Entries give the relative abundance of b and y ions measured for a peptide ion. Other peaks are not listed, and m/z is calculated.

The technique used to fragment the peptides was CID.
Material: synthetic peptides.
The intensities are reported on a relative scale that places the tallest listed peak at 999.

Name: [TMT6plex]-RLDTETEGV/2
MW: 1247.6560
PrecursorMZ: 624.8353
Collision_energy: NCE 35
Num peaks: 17
304.150 11 y3
358.219 43 b4^2
386.271 64 b1
405.198 64 y4
422.740 376 b5^2
473.264 226 b6^2
499.355 21 b2
534.241 21 y5
537.785 999 b7^2
566.296 795 b8^2
614.382 440 b3
635.288 32 y6
715.430 32 b4
844.473 97 b5
945.520 64 b6
1074.563 107 b7
1131.584 43 b8

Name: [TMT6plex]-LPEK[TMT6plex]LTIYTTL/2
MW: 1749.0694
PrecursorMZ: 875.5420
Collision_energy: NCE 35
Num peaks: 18
343.254 260 b1
497.261 10 y4
520.349 100 b5^2
569.350 80 b3
570.873 400 b6^2
591.371 10 y8^2
627.415 589 b7^2
704.418 50 y10^2
708.947 999 b8^2
759.471 929 b9^2
809.995 320 b10^2
926.608 30 b4
1039.692 50 b5
1140.739 60 b6
1181.734 70 y8
1253.823 100 b7
1407.830 450 y10
1416.887 50 b8

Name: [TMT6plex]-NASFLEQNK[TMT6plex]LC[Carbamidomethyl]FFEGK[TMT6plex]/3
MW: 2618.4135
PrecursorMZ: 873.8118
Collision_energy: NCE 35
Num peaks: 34
344.213 190 b1
376.276 110 y1
415.250 160 b2
433.297 559 y2
502.282 230 b3
562.340 240 y3
649.351 290 b4
709.408 410 y4
743.928 200 y8^2
745.922 999 b9^2
762.435 290 b5
800.950 340 y9^2
802.464 779 b10^2
856.477 809 y5
882.479 200 b11^2
891.477 410 b6
929.500 330 y11^2
956.014 220 b12^2
986.042 350 y12^2
1016.507 699 y6
1019.536 170 b7
1029.548 380 b13^2
1059.577 290 y13^2
1094.069 909 b14^2
1103.093 559 y14^2
1122.580 130 b15^2
1129.591 400 y7
1133.579 160 b8
1138.611 400 y15^2
1486.849 30 y8
1490.837 30 b9
1600.892 30 y9
1603.921 30 b10
1857.993 10 y11

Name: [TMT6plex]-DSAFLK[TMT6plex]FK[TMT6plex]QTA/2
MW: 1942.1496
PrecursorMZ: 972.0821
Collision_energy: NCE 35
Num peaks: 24
345.197 60 b1
432.229 30 b2
503.266 50 b3
560.842 20 b6^2
590.876 30 y6^2
647.418 30 y7^2
650.335 100 b4
676.419 70 y4
720.953 60 y8^2
756.471 40 y9^2
763.419 70 b5
799.987 999 y10^2
813.005 400 b8^2
823.488 150 y5
877.034 290 b9^2
927.558 270 b10^2
1120.677 110 b6
1180.745 120 y6
1267.745 60 b7
1293.829 70 y7
1440.898 60 y8
1511.935 30 y9
1598.967 70 y10
1625.003 10 b8

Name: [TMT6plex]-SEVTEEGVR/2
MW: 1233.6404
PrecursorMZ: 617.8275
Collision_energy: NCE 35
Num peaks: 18
175.119 60 y1
230.629 20 y4^2
274.187 30 y2
317.202 100 b1
331.209 779 y3
446.245 410 b2
459.730 20 y8^2
460.251 939 y4
545.313 380 b3
589.294 130 y5
646.361 290 b4
690.342 190 y6
775.404 949 b5
789.410 400 y7
904.446 999 b6
918.453 180 y8
961.468 579 b7
1060.536 370 b8

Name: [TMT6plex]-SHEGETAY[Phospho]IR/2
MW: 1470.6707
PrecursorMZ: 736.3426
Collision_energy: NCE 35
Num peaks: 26
288.203 50 y2
317.202 170 b1
385.188 20 b5^2
416.684 20 y6^2
435.711 30 b6^2
445.194 90 y7^2
454.261 240 b2
471.230 60 b7^2
509.716 20 y8^2
531.233 150 y3
578.245 140 y9^2
583.304 639 b3
592.745 340 b8^2
602.270 160 y4
640.325 190 b4
649.287 140 b9^2
703.317 999 y5
769.368 380 b5
832.360 50 y6
870.415 80 b6
889.382 659 y7
941.453 130 b7
1018.424 70 y8
1155.483 180 y9
1184.482 130 b8
1297.566 270 b9

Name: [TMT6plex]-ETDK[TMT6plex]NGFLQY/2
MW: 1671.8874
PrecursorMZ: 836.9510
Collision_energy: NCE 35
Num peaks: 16
359.213 40 b1
460.260 20 b2
523.798 60 b5^2
552.308 60 b6^2
575.287 320 b3
625.843 240 b7^2
682.385 410 b8^2
746.414 999 b9^2
932.545 20 b4
1046.588 20 b5
1098.615 270 y7
1103.610 10 b6
1213.641 20 y8
1250.678 40 b7
1314.689 40 y9
1363.762 50 b8

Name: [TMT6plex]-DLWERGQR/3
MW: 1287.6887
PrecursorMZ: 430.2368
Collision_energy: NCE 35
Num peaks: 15
175.119 110 y1
258.654 380 y4^2
303.178 20 y2
345.197 839 b1
360.199 230 y3
416.215 130 y6^2
458.281 410 b2
465.256 140 b5^2
472.757 999 y7^2
493.766 80 b6^2
516.300 20 y4
557.796 480 b7^2
644.361 190 b3
645.343 80 y5
773.403 130 b4

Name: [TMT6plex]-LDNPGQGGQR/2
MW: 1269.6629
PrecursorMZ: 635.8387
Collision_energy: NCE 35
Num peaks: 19
301.654 10 y6^2
303.178 10 y2
343.254 80 b1
360.199 30 y3
417.220 40 y4
458.281 999 b2
464.715 10 y9^2
545.279 30 y5
572.324 330 b3
602.300 80 y6
669.377 20 b4
699.353 300 y7
726.398 50 b5
813.396 899 y8
854.457 170 b6
911.478 50 b7
928.423 180 y9
968.500 50 b8
1096.558 180 b9